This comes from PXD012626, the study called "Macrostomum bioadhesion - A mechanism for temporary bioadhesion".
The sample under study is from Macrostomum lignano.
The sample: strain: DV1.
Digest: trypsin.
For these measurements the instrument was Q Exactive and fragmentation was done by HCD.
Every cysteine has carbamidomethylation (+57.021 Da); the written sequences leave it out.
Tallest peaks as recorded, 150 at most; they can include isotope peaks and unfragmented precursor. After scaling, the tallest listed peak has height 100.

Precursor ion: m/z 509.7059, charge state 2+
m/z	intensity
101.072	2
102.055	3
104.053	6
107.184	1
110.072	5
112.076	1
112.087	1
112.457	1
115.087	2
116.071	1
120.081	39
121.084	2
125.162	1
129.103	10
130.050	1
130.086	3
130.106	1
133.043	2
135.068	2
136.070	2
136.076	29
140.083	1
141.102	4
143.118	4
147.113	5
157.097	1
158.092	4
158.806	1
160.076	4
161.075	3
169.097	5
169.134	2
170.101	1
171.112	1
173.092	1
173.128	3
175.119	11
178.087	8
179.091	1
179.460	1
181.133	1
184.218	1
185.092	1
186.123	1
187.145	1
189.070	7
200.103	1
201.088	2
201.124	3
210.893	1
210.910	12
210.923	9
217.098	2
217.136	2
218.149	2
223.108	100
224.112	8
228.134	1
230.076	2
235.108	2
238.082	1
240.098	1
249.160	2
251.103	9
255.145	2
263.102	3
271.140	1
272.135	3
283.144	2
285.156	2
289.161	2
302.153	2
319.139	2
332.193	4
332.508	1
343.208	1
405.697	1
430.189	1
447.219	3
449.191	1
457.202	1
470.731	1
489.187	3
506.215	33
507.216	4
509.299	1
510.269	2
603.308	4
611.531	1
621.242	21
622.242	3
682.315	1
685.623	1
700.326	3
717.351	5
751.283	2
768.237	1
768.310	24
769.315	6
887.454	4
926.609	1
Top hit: SYFDGCNR (99%)
Mods: only the fixed ones; Formula: C42H59N13O15S; Share of listed intensity explained: 62%; Cleavages seen: 6 of 7; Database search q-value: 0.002
Peak annotations: immonium R-NH3 = 112.087, immonium F = 120.081, immonium F iso1 = 121.084, immonium C(cam) = 133.043, immonium Y = 136.076, y1-NH3 = 158.092, y1 = 175.119, a2 = 223.108, a2 iso1 = 224.112, int FD-CO = 235.108, b2 = 251.103, int FD = 263.102, y2-NH3 = 272.135, y2 = 289.161, y3 = 449.191, y4-NH3 = 489.187, y4 = 506.215, y4 iso1 = 507.216, y5 = 621.242, y5 iso1 = 622.242, y6-NH3 = 751.283, y6 = 768.310, y6 iso1 = 769.315